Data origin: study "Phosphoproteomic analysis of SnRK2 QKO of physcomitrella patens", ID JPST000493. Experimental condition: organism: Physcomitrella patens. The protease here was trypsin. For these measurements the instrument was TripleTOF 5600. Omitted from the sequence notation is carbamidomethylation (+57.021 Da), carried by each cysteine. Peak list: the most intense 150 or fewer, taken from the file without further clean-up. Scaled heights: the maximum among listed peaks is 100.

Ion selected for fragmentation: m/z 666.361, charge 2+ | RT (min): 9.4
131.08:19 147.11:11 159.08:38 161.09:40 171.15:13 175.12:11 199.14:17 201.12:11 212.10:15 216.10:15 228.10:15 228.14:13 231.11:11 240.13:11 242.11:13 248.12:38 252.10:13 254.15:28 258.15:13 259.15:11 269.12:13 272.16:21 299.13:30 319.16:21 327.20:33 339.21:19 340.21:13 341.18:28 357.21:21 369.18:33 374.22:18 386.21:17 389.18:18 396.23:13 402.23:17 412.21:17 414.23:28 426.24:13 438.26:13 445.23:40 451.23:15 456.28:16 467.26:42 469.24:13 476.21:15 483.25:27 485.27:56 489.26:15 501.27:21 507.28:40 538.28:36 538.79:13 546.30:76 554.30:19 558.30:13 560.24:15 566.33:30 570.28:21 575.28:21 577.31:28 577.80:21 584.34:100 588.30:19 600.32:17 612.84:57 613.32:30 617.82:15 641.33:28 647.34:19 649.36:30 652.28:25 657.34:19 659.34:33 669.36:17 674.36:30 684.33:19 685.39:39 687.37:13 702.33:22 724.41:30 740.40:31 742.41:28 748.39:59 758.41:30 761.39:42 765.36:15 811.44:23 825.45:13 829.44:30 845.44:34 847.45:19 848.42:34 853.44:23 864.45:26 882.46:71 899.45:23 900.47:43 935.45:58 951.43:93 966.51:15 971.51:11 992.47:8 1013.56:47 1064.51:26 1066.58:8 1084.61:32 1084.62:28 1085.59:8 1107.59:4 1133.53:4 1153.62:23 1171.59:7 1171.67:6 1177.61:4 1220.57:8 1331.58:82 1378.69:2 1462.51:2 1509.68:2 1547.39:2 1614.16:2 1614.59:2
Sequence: VVQSAVTGSAIASAA - 99%
Modified residues: none | Formula: C56H98N16O21 | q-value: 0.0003 | Measured neutral mass: 1330.707 Da
Labelled peaks: y2 161.09; y3 248.12; y4 319.16; y8 647.34; y9 748.39; y10 847.45; b2 199.14; b3 327.20; b4 414.23; b5 485.27; b6 584.34; b7 685.39; b8 742.41; b9 829.44; b10 900.47; b11 1013.56; b12 1084.61; b4-18 396.23; b5-18 467.26; b6-18 566.33; b8-18 724.41; b9-18 811.44; b10-18 882.46; b12-18 1066.58; b13-18 1153.62; a2 171.15; internal GSA 216.10